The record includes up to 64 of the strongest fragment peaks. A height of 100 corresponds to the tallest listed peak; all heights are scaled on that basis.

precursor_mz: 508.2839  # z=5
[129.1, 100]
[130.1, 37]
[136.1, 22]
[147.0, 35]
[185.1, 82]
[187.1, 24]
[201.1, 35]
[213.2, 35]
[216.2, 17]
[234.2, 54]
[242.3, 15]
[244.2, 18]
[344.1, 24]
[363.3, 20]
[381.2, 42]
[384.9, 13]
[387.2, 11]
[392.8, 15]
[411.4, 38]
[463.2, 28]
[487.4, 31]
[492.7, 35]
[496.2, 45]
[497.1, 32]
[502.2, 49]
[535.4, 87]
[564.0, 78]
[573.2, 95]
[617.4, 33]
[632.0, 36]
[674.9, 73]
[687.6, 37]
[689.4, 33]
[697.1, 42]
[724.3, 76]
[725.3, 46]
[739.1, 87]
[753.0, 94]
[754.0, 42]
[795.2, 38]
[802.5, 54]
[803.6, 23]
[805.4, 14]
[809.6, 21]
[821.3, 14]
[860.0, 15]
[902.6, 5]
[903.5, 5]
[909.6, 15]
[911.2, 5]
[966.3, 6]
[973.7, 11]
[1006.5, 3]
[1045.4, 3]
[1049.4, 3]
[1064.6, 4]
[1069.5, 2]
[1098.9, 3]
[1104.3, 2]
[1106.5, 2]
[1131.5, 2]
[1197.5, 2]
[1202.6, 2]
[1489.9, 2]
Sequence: VLKDLPRIEGRPGATLPPMDFSK
Reliability: 99%
PTMs: none
Molecular formula: C114H189N31O32S
Calculated mass: 2536.3836 Da
Error: -0.2 ppm
Bonds covered: 10 of 22
Source protein: Pyruvate carboxylase (pc.L, A0A974D4L2)
Position in protein: 967-989
Species: Xenopus laevis
Precursor neutral mass: 2536.383 Da
Stretches of unproven order: V1-L2, D4-E9, G10-G13, A14-L16, P18-M19
Fragment ions: 129.1 [y1-18]; 147.0 [y1]; 185.1 [a2]; 213.2 [b2]; 216.2 [y2-18]; 234.2 [y2]; 381.2 [y3]; 411.4 [y7^2]; 496.2 [y4]; 724.3 [y6]; 725.3 [y6 13C]; 805.4 [b7-17]; 821.3 [y7]; 1064.6 [b9]; 1098.9 [y20^2]; 1106.5 [y10]

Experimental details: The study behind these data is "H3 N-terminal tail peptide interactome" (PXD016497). The origin of the sample is Xenopus laevis. The sample: material: egg extract; extract: biotinylated H3.3 N-terminal tail peptide pull-down, streptavidin beads. The peptides result from digestion with trypsin. Mass spectrometer: Orbitrap Fusion. Fragmentation method: HCD. Expect fragment mass errors of up to 0.5 m/z.